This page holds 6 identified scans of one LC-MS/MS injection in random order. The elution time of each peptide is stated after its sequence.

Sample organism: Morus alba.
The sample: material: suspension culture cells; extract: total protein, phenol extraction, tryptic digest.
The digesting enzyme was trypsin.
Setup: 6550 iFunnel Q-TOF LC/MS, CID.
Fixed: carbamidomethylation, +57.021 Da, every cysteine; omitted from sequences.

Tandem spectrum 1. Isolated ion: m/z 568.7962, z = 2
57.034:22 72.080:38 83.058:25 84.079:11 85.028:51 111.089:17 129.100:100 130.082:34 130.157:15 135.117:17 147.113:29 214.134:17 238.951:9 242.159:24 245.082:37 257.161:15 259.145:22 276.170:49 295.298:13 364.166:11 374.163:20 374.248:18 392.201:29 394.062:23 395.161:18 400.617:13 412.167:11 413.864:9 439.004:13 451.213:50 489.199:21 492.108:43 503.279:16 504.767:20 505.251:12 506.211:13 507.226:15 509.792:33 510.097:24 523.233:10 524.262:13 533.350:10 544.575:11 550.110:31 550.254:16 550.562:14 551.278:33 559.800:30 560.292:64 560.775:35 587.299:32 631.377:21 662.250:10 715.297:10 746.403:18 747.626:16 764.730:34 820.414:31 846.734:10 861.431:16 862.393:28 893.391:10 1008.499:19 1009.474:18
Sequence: KFDDKEVQK - 0.90
Identified fragments: 147.113 -> y1, 503.279 -> y4, 631.377 -> y5, 746.403 -> y6, 861.431 -> y7, 1008.499 -> y8, 276.170 -> b2, 129.100 -> y1-H2O, 257.161 -> y2-H2O, 259.145 -> b2-NH3, 489.199 -> b4-NH3, 559.800 -> p-H2O++, 560.292 -> p-NH3++, 72.080 -> immonium V, 84.079 -> immonium K-NH3
RT: 7.8 min

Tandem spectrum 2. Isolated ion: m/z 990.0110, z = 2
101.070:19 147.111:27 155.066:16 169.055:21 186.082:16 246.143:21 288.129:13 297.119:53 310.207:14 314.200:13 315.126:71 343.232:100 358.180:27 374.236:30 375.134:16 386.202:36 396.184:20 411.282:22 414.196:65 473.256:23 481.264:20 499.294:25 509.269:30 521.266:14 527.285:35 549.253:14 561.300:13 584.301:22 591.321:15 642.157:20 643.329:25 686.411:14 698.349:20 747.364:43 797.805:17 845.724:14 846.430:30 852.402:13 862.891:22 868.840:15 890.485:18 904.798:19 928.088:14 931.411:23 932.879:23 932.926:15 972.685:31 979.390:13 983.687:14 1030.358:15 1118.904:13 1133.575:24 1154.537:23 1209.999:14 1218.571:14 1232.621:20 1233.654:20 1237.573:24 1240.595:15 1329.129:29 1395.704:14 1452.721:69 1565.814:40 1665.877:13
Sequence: EGQVIGYVDQFGTELPVK - 0.99
Identified fragments: 147.111 -> y1, 343.232 -> y3, 686.411 -> y6, 890.485 -> y8, 1133.575 -> y10, 1232.621 -> y11, 1395.704 -> y12, 698.349 -> y12++, 1452.721 -> y13, 1565.814 -> y14, 315.126 -> b3, 414.196 -> b4, 527.285 -> b5, 584.301 -> b6, 747.364 -> b7, 846.430 -> b8, 297.119 -> b3-H2O, 396.184 -> b4-H2O, 509.269 -> b5-H2O, 1218.571 -> b11-H2O, 386.202 -> a4, 101.070 -> immonium Q
RT: 76.6 min

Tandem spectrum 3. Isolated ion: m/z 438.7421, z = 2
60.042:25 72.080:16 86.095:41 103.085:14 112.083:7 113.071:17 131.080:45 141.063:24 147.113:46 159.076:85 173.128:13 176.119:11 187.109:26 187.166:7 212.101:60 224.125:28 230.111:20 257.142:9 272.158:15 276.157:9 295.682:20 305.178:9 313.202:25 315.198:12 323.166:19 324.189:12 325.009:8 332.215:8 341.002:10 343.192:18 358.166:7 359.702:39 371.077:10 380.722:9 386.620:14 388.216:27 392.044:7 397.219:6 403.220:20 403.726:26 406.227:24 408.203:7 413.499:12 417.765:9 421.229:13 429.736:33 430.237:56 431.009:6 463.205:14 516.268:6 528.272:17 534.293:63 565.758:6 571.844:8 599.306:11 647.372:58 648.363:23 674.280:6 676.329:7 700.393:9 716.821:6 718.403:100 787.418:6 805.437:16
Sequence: ASAIQTGTK - 0.99
Identified fragments: 147.113 -> y1, 305.178 -> y3, 406.227 -> y4, 534.293 -> y5, 647.372 -> y6, 324.189 -> y6++, 718.403 -> y7, 359.702 -> y7++, 805.437 -> y8, 403.220 -> y8++, 159.076 -> b2, 230.111 -> b3, 343.192 -> b4, 388.216 -> y4-H2O, 516.268 -> y5-H2O, 700.393 -> y7-H2O, 787.418 -> y8-H2O, 141.063 -> b2-H2O, 212.101 -> b3-H2O, 131.080 -> a2, 315.198 -> a4, 429.736 -> p-H2O++, 430.237 -> p-NH3++, 272.158 -> internal SAI, 86.095 -> immonium L/I
RT: 7.1 min

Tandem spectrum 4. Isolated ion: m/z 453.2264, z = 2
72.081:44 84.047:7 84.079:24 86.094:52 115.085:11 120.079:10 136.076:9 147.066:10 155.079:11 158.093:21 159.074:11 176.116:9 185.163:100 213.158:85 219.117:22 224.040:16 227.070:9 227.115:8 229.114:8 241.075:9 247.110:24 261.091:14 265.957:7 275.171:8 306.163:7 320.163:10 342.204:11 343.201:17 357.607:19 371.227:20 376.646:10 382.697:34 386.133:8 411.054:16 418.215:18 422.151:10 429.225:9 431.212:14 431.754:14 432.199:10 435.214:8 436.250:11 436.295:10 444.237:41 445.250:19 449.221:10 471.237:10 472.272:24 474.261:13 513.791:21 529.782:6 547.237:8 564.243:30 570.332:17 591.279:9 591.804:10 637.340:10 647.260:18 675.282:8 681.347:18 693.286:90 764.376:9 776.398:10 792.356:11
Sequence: LVEEEMR - 0.95
Identified fragments: 306.163 -> y2, 564.243 -> y4, 693.286 -> y5, 792.356 -> y6, 213.158 -> b2, 342.204 -> b3, 471.237 -> b4, 158.093 -> y1-NH3, 675.282 -> y5-H2O, 185.163 -> a2, 72.081 -> immonium V, 86.094 -> immonium L/I
RT: 20.1 min

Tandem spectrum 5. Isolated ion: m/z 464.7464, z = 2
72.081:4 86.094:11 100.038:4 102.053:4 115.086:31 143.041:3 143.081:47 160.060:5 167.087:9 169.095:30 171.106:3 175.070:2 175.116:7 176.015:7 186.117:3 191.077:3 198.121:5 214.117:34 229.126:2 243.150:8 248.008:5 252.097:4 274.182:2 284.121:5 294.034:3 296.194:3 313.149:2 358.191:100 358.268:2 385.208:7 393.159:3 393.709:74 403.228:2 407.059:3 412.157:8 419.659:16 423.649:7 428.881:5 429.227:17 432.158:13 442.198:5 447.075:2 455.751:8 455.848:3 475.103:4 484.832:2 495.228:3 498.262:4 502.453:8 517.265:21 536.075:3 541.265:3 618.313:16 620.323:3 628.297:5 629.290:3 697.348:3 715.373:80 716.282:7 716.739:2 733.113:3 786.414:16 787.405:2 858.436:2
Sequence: AAAPTNEVR - 0.99
Identified fragments: 175.116 -> y1, 274.182 -> y2, 403.228 -> y3, 517.265 -> y4, 618.313 -> y5, 715.373 -> y6, 358.191 -> y6++, 786.414 -> y7, 393.709 -> y7++, 429.227 -> y8++, 143.081 -> b2, 214.117 -> b3, 697.348 -> y6-H2O, 115.086 -> a2, 169.095 -> internal AP, 313.149 -> internal PTN, 72.081 -> immonium V
RT: 10.9 min

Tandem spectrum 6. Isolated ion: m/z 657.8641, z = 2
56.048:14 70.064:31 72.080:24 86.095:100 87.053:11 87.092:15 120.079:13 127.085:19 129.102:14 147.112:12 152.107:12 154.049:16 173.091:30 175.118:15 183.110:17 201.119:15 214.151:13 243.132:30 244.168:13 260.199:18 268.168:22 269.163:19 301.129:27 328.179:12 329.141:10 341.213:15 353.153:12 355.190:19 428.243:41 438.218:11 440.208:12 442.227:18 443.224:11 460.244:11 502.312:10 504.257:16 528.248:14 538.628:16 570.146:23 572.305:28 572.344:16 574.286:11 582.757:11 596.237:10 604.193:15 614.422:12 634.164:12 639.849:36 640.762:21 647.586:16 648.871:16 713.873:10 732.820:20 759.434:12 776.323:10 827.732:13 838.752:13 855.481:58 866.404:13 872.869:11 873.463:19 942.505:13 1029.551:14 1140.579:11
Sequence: ATLSSPWAQVVR - 0.99
Identified fragments: 175.118 -> y1, 572.344 -> y5, 855.481 -> y7, 428.243 -> y7++, 942.505 -> y8, 1029.551 -> y9, 173.091 -> b2, 460.244 -> b5, 1140.579 -> b11, 268.168 -> b3-H2O, 355.190 -> b4-H2O, 442.227 -> b5-H2O, 70.064 -> immonium P, 72.080 -> immonium V, 86.095 -> immonium L/I
RT: 60.9 min